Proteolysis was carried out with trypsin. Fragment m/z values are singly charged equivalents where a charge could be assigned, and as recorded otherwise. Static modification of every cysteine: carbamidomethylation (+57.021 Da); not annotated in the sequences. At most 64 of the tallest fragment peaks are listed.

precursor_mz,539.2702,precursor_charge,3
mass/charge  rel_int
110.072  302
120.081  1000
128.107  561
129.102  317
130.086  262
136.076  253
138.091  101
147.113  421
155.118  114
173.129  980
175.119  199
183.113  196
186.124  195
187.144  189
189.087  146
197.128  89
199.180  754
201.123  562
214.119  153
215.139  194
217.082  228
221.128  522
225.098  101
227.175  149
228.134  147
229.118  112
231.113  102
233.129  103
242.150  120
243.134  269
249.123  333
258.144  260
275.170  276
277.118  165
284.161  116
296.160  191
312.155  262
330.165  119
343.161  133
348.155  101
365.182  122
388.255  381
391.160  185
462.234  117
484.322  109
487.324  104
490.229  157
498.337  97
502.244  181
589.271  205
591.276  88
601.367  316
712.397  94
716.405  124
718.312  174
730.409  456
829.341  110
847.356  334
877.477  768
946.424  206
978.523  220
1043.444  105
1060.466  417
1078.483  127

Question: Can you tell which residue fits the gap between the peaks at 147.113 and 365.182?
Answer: The gap amounts to 218.069; the matching residue is tryptophan (W) with dioxidation at residue mass 218.069.

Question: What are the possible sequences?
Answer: LLDTINVEESHW(+31.99)K [90%]

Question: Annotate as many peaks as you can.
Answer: {"110.072": "imm. H", "129.102": "y1-H2O", "130.086": "y1-NH3", "147.113": "y1", "199.180": "a2", "227.175": "b2", "312.155": "internal LDT-H2O", "330.165": "internal LDT", "343.161": "internal NVE", "348.155": "y2-NH3", "365.182": "y2", "502.244": "y3", "589.271": "y4", "718.312": "y5", "829.341": "y6-H2O", "847.356": "y6", "946.424": "y7", "1043.444": "y8-NH3", "1060.466": "y8"}

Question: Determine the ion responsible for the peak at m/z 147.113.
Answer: Assignment for m/z 147.113: y1, i.e. the last residue (K), charge 1+.

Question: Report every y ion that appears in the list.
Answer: y1, y2, y3, y4, y5, y6, y7 and y8.

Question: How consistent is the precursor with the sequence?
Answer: Referenced to the computed m/z of 539.2703, the error is -0.1 ppm.

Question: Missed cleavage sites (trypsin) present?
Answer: It has none.